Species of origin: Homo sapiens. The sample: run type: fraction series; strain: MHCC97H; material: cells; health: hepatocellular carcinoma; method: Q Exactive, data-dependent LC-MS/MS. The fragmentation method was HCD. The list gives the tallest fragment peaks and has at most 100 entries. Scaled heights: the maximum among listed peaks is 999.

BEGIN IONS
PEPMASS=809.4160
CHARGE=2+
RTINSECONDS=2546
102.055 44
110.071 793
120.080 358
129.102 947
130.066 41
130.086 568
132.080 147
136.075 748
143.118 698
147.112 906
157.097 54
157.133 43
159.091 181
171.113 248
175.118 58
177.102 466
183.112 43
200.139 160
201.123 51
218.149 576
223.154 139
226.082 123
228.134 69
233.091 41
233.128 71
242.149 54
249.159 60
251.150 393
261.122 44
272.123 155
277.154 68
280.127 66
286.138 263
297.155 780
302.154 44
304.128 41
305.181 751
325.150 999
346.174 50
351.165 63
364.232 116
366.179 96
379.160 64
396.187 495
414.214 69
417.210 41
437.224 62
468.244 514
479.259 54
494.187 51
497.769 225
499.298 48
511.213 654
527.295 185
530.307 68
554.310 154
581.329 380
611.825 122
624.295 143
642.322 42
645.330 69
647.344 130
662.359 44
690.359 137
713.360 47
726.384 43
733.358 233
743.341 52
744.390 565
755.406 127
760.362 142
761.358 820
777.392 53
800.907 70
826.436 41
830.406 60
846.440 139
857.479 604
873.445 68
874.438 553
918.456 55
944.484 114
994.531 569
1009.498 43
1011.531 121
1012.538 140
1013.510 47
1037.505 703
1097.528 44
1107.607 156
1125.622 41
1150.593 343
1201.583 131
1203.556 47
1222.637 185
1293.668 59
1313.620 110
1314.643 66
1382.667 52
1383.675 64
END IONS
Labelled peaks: 147.112 [y1 +K], 218.149 [y2 +A], 305.181 [y3 +S], 468.244 [y4 +Y], 581.329 [y5 +L], 744.390 [y6 +Y], 857.479 [y7 +L], 994.531 [y8 +H], 497.769 [y8(2+)], 1107.607 [y9 +L], 554.310 [y9(2+)], 1222.637 [y10 +D], 611.825 [y10(2+)], 647.344 [y11(2+) +A], 226.082 [b2 +[-17.0265]-QN], 325.150 [b3 +V], 396.187 [b4 +A], 511.213 [b5 +D], 624.295 [b6 +L], 761.358 [b7 +H], 874.438 [b8 +L], 1037.505 [b9 +Y], 1150.593 [b10 +L], 129.102 [y1-18], 130.086 [y1-17], 200.139 [y2-18], 201.123 [y2-17], 726.384 [y6-18], 379.160 [b4-17], 494.187 [b5-17], 743.341 [b7-18], 1382.667 [b12-18], 297.155 [a3], 733.358 [a7], 846.440 [a8], 800.907 [precursor-17(2+)], 143.118 [internal VA-28], 171.113 [internal VA], 223.154 [internal LH-28], 249.159 [internal LY-28], 251.150 [internal LH], 277.154 [internal LY], 286.138 [internal VAD], 364.232 [internal LHL], 366.179 [internal DLH], 414.214 [internal HLY], 479.259 [internal DLHL], 527.295 [internal LHLY], 110.071 [imm. H], 136.075 [imm. Y], 1383.675 [b12-18 M+1]
Best hit: [-17.0265]-QNVADLHLYLYSAK [0.99]
Chemical formula: C75H112N18O22
Theoretical neutral mass: 1616.8199 Da
Precursor error: -1.5 ppm
Intensity explained: 81%
Protein match: Glycine--tRNA ligase (GARS1, P41250)
Species: Homo sapiens
Precursor neutral mass: 1616.817 Da
Order taken from the database: Q1-N2